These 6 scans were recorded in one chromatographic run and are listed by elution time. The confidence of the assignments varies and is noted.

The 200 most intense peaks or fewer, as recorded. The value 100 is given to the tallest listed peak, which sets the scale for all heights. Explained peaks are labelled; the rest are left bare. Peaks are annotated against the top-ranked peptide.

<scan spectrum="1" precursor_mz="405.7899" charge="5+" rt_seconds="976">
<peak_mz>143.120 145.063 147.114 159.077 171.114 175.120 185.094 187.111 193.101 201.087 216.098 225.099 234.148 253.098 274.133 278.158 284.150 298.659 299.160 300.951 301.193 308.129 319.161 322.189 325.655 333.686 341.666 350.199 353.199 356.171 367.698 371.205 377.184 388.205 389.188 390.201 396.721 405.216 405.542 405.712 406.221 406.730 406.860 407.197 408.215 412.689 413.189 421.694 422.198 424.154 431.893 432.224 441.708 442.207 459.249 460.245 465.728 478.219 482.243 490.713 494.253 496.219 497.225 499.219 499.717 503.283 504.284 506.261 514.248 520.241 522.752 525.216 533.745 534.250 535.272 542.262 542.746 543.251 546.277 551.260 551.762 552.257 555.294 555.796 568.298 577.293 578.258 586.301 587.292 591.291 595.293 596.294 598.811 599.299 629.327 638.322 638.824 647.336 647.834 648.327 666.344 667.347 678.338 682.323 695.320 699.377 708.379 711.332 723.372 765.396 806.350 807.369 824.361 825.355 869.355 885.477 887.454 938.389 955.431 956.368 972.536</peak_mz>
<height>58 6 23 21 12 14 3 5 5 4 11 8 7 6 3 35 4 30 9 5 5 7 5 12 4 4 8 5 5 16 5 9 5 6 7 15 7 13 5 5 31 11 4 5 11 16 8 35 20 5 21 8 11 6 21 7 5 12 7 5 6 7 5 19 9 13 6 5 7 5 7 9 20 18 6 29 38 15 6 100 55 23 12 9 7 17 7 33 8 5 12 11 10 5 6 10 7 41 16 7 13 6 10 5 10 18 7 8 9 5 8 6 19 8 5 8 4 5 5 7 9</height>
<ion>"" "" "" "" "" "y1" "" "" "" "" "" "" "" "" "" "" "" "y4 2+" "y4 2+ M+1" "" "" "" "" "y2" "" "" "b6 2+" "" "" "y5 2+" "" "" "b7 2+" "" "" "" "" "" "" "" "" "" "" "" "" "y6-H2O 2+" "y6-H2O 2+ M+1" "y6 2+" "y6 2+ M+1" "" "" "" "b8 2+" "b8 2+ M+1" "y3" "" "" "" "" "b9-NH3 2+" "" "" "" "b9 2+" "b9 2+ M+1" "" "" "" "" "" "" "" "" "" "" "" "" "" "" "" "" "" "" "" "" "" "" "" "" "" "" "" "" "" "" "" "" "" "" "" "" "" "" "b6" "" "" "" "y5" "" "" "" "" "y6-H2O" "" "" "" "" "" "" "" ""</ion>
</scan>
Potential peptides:
1. KSEEAHAEDSVMDHHFR: 99%
PTMs: none
Share of listed intensity explained: 19%
Backbone bonds with an ion: 10 of 16
Protein: SERPINE1 mRNA-binding protein 1 (SERBP1, Q8NC51)
Residues whose order the peaks leave open: K1-H6, S10-V11

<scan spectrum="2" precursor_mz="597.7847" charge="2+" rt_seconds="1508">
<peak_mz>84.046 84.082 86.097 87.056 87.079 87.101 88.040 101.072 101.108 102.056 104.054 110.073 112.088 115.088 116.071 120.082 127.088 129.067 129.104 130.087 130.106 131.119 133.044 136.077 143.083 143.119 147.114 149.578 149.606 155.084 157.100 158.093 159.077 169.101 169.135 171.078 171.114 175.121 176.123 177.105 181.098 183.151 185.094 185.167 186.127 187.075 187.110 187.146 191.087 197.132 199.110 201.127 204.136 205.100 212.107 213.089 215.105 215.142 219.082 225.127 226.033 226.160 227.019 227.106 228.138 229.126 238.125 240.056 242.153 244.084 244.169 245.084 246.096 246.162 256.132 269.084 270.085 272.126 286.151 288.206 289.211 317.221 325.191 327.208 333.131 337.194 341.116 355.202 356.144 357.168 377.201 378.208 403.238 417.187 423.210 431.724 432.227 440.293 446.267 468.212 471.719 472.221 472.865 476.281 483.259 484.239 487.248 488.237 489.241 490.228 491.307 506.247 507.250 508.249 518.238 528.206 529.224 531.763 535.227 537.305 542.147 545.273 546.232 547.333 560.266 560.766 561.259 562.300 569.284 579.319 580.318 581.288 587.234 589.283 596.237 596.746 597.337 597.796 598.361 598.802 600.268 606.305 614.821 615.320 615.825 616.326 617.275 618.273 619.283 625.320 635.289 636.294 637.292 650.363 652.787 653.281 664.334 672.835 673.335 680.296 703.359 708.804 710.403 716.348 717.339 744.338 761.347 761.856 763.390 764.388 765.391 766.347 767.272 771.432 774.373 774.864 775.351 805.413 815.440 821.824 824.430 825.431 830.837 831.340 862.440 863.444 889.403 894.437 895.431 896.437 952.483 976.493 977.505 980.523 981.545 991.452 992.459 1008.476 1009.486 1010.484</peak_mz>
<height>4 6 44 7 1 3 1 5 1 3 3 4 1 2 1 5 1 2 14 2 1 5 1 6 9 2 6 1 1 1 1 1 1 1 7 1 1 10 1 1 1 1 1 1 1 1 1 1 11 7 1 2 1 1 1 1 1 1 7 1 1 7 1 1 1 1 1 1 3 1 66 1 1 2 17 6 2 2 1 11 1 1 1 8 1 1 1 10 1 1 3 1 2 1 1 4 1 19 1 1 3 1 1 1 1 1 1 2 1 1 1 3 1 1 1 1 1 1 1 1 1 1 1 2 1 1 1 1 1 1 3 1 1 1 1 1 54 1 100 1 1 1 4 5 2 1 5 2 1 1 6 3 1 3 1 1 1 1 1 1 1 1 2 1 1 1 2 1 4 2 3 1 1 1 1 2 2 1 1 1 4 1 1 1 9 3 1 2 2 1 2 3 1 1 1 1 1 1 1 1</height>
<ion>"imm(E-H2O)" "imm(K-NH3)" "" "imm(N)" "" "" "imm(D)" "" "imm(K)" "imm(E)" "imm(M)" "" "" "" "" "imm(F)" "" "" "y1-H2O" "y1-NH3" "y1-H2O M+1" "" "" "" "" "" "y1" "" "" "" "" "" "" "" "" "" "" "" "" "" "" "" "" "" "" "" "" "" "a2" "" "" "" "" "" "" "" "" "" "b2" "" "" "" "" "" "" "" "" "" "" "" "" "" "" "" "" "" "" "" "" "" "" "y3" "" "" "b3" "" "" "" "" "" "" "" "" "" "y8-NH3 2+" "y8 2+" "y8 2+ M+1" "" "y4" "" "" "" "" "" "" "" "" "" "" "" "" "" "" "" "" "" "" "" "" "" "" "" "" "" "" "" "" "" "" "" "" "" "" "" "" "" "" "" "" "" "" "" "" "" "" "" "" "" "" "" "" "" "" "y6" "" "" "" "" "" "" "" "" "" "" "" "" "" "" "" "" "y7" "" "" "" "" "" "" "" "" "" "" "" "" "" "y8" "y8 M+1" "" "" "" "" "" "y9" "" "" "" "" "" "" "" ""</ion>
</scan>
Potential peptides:
1. SMNPDGFEAVK: 90%
PTMs: none
Share of listed intensity explained: 14%
Backbone bonds with an ion: 7 of 10
Protein: Carboxypeptidase M (CPM, P14384)
Residues whose order the peaks leave open: S1-M2, G6-F7, A9-V10

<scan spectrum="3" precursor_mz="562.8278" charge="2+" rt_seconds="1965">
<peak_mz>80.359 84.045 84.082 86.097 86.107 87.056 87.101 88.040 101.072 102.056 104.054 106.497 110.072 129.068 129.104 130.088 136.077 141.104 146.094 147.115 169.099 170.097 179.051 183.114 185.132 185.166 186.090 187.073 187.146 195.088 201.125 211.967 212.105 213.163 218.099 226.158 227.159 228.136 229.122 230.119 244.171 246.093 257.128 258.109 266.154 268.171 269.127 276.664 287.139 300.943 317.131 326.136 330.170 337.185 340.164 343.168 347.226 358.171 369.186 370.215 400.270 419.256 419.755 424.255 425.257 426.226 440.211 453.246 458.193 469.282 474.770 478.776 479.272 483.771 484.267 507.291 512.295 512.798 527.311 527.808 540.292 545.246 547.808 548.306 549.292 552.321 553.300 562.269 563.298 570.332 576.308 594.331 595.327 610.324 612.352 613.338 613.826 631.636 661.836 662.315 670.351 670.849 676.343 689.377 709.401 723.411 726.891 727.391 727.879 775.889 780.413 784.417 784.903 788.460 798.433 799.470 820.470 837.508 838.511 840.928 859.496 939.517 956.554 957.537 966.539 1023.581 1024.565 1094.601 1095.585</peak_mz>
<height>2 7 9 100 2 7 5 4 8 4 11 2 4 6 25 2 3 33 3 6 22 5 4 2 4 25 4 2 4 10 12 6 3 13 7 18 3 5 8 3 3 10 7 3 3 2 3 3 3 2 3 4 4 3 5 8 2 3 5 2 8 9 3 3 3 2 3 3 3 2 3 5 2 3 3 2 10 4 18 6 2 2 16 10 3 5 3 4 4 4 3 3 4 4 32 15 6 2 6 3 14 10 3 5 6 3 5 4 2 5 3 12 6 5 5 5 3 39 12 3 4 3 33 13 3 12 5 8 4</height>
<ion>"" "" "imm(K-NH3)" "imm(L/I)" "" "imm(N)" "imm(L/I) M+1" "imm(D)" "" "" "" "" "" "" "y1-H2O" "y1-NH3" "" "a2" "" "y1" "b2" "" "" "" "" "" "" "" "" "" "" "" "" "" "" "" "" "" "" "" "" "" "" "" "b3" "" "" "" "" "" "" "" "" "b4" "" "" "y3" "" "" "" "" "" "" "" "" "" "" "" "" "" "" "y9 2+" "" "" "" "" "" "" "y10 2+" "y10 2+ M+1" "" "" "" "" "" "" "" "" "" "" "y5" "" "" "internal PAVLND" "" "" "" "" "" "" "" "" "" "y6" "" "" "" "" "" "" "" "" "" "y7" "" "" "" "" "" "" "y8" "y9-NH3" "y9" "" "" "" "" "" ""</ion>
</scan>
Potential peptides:
1. APPAVLNDISK: 99%
PTMs: none
Share of listed intensity explained: 33%
Backbone bonds with an ion: 8 of 10
Protein: Protein PRRC2C (PRRC2C, Q9Y520)
Residues whose order the peaks leave open: N7-D8, I9-S10

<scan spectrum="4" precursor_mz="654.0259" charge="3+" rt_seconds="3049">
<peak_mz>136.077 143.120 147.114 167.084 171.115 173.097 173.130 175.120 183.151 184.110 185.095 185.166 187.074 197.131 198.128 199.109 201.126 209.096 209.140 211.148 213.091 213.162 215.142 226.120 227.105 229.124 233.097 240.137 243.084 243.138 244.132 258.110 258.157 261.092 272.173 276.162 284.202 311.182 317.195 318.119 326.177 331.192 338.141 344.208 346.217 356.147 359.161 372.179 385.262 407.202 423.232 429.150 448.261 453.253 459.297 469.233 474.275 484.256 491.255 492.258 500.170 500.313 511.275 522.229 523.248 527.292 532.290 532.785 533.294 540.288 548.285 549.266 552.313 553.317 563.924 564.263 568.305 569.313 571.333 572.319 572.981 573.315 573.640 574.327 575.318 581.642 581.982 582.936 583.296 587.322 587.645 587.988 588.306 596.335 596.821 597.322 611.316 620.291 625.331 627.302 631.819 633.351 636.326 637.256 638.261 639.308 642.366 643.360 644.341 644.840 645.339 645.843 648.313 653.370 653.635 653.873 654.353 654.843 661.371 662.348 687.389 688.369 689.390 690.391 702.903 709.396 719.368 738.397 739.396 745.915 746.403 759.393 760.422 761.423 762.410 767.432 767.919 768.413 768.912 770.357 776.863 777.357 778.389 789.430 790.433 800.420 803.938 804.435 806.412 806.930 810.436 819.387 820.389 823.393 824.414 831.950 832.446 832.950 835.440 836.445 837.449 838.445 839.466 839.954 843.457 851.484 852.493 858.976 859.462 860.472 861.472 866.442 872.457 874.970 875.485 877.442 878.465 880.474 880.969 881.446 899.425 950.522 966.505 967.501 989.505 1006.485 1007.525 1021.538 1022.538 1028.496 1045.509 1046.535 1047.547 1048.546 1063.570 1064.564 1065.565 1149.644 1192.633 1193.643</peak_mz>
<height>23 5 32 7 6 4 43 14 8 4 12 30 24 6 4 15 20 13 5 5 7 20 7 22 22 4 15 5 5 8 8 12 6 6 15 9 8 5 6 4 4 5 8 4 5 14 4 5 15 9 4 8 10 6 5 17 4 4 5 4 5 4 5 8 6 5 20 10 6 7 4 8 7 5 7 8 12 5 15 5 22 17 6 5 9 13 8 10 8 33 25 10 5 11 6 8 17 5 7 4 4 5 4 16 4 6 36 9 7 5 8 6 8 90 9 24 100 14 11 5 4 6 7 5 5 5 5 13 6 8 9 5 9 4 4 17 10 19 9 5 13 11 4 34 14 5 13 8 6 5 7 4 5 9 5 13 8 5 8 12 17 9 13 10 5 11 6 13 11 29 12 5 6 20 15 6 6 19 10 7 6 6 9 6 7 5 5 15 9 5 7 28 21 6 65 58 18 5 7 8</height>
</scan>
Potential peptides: unknown

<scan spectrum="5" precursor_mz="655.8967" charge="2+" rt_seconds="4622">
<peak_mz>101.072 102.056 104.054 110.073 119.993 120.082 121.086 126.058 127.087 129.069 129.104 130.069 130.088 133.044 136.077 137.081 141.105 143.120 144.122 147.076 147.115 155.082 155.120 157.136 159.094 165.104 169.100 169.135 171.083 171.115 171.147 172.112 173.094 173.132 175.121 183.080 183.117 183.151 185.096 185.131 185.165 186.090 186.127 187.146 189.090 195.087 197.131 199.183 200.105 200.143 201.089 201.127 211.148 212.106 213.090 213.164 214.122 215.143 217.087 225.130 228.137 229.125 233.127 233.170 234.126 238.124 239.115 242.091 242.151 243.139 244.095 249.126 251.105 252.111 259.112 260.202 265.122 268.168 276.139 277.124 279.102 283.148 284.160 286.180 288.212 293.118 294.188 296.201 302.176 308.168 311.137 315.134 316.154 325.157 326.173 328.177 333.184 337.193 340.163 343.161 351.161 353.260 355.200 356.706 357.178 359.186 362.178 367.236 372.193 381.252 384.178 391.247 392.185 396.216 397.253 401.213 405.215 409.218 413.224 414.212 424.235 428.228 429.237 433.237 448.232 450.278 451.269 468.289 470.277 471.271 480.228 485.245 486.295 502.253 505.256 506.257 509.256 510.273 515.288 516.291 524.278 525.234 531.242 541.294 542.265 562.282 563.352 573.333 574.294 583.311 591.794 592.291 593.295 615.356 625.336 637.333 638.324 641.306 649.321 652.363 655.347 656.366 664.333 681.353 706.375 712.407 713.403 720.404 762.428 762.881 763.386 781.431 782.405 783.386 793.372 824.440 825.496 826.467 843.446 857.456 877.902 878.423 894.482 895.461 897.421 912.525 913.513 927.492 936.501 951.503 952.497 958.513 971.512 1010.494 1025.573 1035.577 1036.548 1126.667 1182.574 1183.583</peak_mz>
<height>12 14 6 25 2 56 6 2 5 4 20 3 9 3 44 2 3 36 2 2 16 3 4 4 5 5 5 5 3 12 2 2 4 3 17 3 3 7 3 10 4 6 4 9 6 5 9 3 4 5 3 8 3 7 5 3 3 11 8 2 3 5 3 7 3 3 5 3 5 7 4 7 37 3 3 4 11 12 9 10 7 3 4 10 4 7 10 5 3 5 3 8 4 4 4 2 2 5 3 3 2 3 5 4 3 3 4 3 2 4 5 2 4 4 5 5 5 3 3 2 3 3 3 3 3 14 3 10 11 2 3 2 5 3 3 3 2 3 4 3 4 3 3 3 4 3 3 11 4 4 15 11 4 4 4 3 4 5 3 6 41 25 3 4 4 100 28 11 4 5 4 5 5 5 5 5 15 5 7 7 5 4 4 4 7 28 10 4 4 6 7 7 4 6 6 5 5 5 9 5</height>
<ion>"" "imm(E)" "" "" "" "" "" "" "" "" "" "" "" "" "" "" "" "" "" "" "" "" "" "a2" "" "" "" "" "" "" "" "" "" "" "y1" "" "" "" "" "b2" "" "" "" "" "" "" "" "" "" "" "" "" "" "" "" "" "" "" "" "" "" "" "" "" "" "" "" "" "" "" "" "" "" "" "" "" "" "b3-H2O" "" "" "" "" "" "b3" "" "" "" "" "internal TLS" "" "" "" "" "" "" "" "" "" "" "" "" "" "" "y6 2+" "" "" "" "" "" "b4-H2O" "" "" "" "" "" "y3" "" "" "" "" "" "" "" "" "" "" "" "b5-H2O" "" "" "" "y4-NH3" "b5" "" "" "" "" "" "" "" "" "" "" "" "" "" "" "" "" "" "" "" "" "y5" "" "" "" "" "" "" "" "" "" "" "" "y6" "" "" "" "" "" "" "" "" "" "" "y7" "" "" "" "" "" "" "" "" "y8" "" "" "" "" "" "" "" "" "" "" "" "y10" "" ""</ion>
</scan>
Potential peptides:
1. LATLSIPITPER: 99%
PTMs: none
Share of listed intensity explained: 18%
Backbone bonds with an ion: 8 of 11
Protein: Eukaryotic translation initiation factor 3 subunit A (EIF3A, Q14152)
Residues whose order the peaks leave open: L1-A2, I8-T9, P10-E11

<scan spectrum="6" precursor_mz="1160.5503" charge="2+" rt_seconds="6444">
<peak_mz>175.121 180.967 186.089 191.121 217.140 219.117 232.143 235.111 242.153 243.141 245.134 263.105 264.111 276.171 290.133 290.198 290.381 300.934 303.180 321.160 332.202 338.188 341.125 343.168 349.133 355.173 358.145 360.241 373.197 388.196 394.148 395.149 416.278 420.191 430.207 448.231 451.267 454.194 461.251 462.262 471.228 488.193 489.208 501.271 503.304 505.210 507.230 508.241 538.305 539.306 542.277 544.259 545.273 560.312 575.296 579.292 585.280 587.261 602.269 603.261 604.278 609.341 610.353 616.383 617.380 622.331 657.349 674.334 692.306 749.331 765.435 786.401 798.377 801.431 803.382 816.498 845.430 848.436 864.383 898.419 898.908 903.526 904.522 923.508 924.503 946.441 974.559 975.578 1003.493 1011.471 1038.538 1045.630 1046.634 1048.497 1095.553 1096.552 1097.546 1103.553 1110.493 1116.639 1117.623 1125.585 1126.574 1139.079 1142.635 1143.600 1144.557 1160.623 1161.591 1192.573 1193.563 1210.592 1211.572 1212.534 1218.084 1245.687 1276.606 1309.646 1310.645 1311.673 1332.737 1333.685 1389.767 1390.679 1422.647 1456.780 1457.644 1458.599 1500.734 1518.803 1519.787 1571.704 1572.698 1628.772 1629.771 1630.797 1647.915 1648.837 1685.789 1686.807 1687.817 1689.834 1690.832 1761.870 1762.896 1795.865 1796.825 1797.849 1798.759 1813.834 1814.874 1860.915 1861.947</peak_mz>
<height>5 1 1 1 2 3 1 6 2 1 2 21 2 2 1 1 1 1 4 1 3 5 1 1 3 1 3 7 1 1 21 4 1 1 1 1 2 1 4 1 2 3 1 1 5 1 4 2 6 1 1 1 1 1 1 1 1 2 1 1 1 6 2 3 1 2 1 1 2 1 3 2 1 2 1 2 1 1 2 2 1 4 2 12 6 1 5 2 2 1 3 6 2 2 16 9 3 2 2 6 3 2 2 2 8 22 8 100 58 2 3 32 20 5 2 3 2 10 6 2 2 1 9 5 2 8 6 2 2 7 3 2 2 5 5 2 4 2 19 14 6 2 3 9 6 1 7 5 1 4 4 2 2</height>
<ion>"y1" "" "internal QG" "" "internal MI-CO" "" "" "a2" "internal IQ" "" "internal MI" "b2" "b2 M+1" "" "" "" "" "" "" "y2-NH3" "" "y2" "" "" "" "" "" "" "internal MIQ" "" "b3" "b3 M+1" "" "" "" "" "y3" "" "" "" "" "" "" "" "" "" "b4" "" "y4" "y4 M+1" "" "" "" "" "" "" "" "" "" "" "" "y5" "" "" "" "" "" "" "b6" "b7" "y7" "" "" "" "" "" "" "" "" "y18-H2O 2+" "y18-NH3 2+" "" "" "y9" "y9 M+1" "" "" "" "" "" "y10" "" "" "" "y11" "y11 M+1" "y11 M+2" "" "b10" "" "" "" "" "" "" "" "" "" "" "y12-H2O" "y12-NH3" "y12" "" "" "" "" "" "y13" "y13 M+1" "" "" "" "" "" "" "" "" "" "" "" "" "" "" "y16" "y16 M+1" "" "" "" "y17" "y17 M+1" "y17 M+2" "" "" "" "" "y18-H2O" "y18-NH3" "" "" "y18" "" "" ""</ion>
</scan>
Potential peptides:
1. DFMIQGGDFVN(deam)GDGTGVASIYR: 99%
PTMs: deamidation on N11
Share of listed intensity explained: 37%
Backbone bonds with an ion: 17 of 21
Protein: Peptidyl-prolyl cis-trans isomerase H (PPIH, O43447)
Residues whose order the peaks leave open: D1-F2, D8-F9, G14-T15, G16-V17

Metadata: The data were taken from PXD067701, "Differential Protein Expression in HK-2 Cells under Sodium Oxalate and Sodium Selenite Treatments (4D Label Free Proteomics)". Species sampled: Homo sapiens. Recorded for this sample: strain: HK-2; material: cells. Cleavage enzyme: trypsin. The fragmentation method was HCD, and the measurements were made on Q Exactive.